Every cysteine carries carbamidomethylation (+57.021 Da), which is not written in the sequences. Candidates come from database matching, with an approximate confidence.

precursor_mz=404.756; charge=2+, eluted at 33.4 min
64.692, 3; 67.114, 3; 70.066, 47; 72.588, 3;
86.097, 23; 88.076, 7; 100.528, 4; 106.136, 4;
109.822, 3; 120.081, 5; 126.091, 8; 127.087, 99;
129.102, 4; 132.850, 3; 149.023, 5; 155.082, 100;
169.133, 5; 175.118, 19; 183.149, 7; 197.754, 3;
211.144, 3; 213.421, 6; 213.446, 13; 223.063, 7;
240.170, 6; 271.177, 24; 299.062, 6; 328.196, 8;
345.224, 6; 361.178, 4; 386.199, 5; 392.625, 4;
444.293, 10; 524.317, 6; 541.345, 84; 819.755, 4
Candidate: GPLPVK[Acetyl]R (0.98)
PTMs: acetylation on K6
Formula: C37H65N11O9
Calculated mass: 807.4967 Da
Explained intensity: 82%
Bonds covered: 5 of 6
Order not shown by the fragments: G1-P2
Labelled peaks: 155.082 b2 | 127.087 a2 | 541.345 y4 | 70.066 immonium P | 271.177 y4^2 | 86.097 immonium L/I | 175.118 y1 | 444.293 y3 | 126.091 immonium K(ac)-NH3 | 328.196 y2-NH3 | 183.149 internal-PL-CO | 240.170 a3 | 524.317 y4-NH3 | 345.224 y2 | 211.144 internal-PL

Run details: Taxonomy: Mus musculus. The sample: strain: 3T3-L1; material: differentiating adipocyte cells; extract: acetyl-lysine peptide immunoaffinity enrichment. The digest was prepared with trypsin. Data acquired on Q Exactive HF.